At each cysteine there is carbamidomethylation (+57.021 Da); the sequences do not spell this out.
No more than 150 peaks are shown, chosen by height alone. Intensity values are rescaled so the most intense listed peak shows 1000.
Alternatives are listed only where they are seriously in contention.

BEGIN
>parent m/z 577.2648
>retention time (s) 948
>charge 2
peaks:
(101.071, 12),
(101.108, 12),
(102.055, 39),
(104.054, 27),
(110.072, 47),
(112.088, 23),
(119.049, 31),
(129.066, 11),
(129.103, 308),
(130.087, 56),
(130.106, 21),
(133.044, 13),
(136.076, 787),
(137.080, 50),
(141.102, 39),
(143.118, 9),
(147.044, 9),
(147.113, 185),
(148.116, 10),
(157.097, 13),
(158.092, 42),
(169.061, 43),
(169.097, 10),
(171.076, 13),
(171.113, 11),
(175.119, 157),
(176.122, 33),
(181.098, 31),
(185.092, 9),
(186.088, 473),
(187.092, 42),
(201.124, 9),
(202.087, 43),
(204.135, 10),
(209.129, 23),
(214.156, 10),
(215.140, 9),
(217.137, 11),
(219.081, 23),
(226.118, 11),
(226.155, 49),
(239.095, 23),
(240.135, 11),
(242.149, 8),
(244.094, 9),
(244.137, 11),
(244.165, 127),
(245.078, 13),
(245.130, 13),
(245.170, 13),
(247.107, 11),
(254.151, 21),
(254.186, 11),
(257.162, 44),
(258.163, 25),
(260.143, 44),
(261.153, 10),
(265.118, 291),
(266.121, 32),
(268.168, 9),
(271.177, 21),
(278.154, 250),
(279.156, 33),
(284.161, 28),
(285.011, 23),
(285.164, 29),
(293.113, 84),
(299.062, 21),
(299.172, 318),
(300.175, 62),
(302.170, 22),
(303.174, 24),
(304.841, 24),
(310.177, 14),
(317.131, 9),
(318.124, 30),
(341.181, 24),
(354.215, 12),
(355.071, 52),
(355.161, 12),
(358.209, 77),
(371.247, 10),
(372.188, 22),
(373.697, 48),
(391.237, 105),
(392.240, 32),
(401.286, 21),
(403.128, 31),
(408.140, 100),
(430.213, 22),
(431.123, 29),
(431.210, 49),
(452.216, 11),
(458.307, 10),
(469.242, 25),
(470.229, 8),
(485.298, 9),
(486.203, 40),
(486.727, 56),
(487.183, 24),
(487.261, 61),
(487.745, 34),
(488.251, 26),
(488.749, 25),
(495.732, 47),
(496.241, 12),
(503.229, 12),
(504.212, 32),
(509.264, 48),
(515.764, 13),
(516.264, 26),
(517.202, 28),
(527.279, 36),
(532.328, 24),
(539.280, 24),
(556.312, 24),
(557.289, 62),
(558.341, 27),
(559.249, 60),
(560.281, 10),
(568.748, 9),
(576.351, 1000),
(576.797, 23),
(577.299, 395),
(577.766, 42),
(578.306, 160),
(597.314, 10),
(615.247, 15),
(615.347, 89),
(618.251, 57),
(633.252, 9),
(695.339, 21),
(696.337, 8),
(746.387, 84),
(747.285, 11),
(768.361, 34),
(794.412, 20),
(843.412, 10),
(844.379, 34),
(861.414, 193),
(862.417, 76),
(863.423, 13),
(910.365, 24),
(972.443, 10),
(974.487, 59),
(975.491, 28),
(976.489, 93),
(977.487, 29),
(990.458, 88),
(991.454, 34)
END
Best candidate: YEDMKENPK
Reliability: 99%
Calculated monoisotopic mass: 1152.5121 Da | Neutral mass: 1152.515 Da | Stretches of unproven order: K5-E6
Peak identities:
147.113	y1
244.165	y2
358.209	y3
615.347	y5
746.387	y6
373.697	y6++
861.414	y7
431.210	y7++
990.458	y8
495.732	y8++
293.113	b2
408.140	b3
910.365	b7
504.212	b8++
129.103	y1-H2O
130.087	y1-NH3
226.155	y2-H2O
341.181	y3-NH3
469.242	y4-H2O
470.229	y4-NH3
299.172	y5-H2O++
972.443	y8-H2O
486.727	y8-H2O++
265.118	a2
568.748	precursor-NH3++
244.094	int. EN
245.078	int. ED
260.143	int. MK
372.188	int. KEN
503.229	int. MKEN
101.108	Imm-K
102.055	Imm-E
104.054	Imm-M
136.076	Imm-Y
130.106	y1-H2O M+1
137.080	Imm-Y M+1
148.116	y1 M+1
245.170	y2 M+1
266.121	a2 M+1
862.417	y7 M+1
863.423	y7 M+2
991.454	y8 M+1

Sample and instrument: This sample is of Homo sapiens origin. Experimental condition: material: liver tissue; method: LC-MS/MS, Q Exactive HF. Fragmentation by HCD.